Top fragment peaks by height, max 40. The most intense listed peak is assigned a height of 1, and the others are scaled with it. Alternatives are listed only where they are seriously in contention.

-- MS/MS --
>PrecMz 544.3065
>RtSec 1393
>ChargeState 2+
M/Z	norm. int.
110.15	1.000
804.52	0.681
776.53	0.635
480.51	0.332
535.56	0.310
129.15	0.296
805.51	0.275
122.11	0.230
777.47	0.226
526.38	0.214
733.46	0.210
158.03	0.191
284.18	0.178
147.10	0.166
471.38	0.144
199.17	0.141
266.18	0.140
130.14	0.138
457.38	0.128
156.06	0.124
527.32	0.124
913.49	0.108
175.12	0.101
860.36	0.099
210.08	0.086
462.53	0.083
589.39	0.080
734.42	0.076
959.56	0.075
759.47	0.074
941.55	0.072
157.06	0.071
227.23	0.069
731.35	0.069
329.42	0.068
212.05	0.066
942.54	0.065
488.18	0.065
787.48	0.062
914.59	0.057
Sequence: RLATFSGAHK (fairly confident)
PTMs: none
Formula: C48H78N16O13
Bond coverage: 4 of 9
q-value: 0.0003
Taxon: Trypanosoma brucei
Neutral mass: 1086.598 Da
Residues the ladder does not order: R1-F5, S6-G7
Interpreted peaks:
mz,ion
110.15,imm H
804.52,b8
535.56,precursor-H2O 2+
129.15,a1 or y1-H2O
805.51,b8 isotope
733.46,b7
284.18,y2
147.10,y1
471.38,b9 2+
266.18,y2-H2O
457.38,y9-H2O 2+
913.49,y9-H2O or a9
589.39,b5
734.42,b7 isotope
941.55,b9
787.48,b8-NH3

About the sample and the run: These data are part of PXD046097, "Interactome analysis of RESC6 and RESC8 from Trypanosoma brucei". Sample origin: Trypanosoma brucei. The sample was digested using trypsin. Note that the data were acquired on Orbitrap Fusion Lumos with HCD fragmentation. Fragment tolerance: 0.5 m/z.